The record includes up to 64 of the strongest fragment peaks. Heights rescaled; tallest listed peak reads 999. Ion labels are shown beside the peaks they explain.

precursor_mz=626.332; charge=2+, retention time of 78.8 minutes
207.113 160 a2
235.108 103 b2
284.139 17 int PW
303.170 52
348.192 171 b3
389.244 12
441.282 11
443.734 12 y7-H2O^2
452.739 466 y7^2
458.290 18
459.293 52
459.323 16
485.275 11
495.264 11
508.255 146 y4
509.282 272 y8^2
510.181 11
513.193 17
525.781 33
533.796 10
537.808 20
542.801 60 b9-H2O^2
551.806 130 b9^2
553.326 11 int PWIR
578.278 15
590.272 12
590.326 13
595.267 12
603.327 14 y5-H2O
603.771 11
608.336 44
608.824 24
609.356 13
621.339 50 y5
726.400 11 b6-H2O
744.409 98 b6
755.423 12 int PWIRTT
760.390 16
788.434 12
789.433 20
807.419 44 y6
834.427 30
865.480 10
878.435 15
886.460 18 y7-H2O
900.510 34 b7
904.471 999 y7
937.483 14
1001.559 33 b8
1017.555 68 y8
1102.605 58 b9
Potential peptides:
* SFLPWIRTTM - 99%
Chemical formula: C59H90N14O14S; Theoretical neutral mass: 1250.6482 Da; Intensity explained: 85%; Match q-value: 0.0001; From protein: Cathepsin G (CTSG, P08311); Protein positions: 233-242; Organism: Homo sapiens; Precursor neutral mass: 1250.649 Da; Order taken from the database: S1-F2

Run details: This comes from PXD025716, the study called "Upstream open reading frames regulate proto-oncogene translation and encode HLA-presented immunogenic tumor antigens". The material is from Homo sapiens. Sample conditions: material: CD34-enriched hematopoietic progenitor cells from mobilized blood; clinical group: benign (no hematological malignancy); extract: HLA class I peptides (W6/32 immunoaffinity); method: nano-LC-MS/MS, Orbitrap Fusion Lumos, CID, positive. No protease digestion was performed before the peptides were measured. Fragmentation by CID.